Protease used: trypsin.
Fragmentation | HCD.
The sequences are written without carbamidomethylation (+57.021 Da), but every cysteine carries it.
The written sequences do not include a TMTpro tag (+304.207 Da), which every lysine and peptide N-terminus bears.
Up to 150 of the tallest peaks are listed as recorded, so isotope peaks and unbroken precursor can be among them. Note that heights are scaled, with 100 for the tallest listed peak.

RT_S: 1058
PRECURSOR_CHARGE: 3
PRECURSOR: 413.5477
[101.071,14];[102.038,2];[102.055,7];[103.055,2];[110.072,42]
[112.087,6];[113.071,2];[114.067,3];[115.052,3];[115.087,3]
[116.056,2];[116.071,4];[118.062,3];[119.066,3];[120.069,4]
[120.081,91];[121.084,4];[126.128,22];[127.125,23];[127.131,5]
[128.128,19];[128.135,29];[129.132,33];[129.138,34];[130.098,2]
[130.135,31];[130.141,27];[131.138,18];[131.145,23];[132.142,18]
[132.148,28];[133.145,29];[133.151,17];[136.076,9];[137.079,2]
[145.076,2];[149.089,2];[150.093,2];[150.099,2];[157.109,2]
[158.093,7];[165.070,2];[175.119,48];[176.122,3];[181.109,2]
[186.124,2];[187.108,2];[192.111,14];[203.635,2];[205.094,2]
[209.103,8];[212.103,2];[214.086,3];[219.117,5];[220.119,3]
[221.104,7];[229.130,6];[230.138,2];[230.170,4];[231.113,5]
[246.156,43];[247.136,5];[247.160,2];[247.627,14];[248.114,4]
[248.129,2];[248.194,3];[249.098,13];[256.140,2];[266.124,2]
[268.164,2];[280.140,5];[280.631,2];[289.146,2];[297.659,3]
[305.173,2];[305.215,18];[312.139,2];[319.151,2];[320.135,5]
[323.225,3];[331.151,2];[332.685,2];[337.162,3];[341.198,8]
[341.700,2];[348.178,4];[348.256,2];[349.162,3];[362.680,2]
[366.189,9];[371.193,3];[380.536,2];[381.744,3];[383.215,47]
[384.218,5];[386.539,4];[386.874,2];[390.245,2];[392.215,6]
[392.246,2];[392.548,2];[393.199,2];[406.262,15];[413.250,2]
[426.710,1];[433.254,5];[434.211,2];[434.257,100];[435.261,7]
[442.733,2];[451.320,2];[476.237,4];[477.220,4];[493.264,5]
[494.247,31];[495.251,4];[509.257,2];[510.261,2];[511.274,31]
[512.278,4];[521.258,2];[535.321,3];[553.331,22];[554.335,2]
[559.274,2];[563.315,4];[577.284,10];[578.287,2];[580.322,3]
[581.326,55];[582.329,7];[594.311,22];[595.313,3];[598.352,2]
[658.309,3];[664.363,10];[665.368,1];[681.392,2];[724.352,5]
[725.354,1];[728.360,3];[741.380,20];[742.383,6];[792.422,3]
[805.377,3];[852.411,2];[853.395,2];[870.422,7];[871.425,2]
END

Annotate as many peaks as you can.
175.119 y1+ +R
246.156 y2+ +A
383.215 y3+ +H
192.111 y3++
511.274 y4+ +Q
256.140 y4++
658.309 y5+ +M(+15.99)
805.377 y6+ +F
434.257 b1+ +E
581.326 b2+ +F
728.360 b3+ +M(+15.99)
157.109 y1-H2O+
158.093 y1-NH3+
229.130 y2-NH3+
366.189 y3-NH3+
493.264 y4-H2O+
494.247 y4-NH3+
247.627 y4-NH3++
594.311 y5-CH4SO+
741.380 y6-CH4SO+
563.315 b2-H2O+
664.363 b3-CH4SO+
792.422 b4-CH4SO+
406.262 a1+
553.331 a2+
392.215 parent-CH4SO+++
181.109 int. HA-CO
209.103 int. HA
266.124 int. QH
337.162 int. QHA
101.071 immonium Q
102.055 immonium E
110.072 immonium H
112.087 immonium R-NH3
120.081 immonium F
305.215 cleaved tag
126.128 reporter ion
127.125 reporter ion
127.131 reporter ion
128.128 reporter ion
128.135 reporter ion
129.132 reporter ion
129.138 reporter ion
130.135 reporter ion
130.141 reporter ion
131.138 reporter ion
131.145 reporter ion
132.142 reporter ion
132.148 reporter ion
133.145 reporter ion
133.151 reporter ion
121.084 immonium F isotope
176.122 y1+ isotope
247.160 y2+ isotope
248.129 y4-NH3++ isotope
384.218 y3+ isotope
392.548 parent-CH4SO+++ isotope
435.261 b1+ isotope
495.251 y4-NH3+ isotope
512.278 y4+ isotope
554.335 a2+ isotope
582.329 b2+ isotope
595.313 y5-CH4SO+ isotope
665.368 b3-CH4SO+ isotope
742.383 y6-CH4SO+ isotope

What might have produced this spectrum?
- EFM(+15.99)QHAR - very strong, 99%